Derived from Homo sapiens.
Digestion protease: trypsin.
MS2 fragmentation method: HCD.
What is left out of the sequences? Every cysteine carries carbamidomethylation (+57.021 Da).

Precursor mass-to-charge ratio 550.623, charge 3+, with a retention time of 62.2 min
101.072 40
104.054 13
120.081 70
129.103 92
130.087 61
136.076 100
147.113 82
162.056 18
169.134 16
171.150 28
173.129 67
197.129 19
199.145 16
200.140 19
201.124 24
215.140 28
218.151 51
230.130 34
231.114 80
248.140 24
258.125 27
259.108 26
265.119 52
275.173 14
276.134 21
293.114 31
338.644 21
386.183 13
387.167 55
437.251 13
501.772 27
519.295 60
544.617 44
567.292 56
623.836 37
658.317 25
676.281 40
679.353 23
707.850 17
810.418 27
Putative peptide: QFQLMENSRQAVAK
Confidence in the match: secure, 99%
PTMs: none; Theoretical neutral mass: 1648.8355 Da; Explained intensity: 57%; Bonds covered: 7 of 13; Source protein: PALM2-AKAP2 fusion protein (PALM2AKAP2, Q9Y2D5); Protein's organism: Homo sapiens; Precursor neutral mass: 1648.847 Da
Fragment annotation: 101.072 a1, 104.054 imm M, 120.081 imm F, 129.103 y1-18, 130.087 y1-17, 147.113 y1, 200.140 y2-18, 201.124 y2-17, 218.151 y2, 248.140 a2, 258.125 b2-18, 259.108 b2-17, 276.134 b2, 386.183 b3-18, 387.167 b3-17, 437.251 y8(2+), 501.772 y9(2+), 544.617 precursor-18(3+), 567.292 y10(2+), 623.836 y11(2+), 658.317 b11-18(2+), 679.353 y12-17(2+), 707.850 b12-18(2+)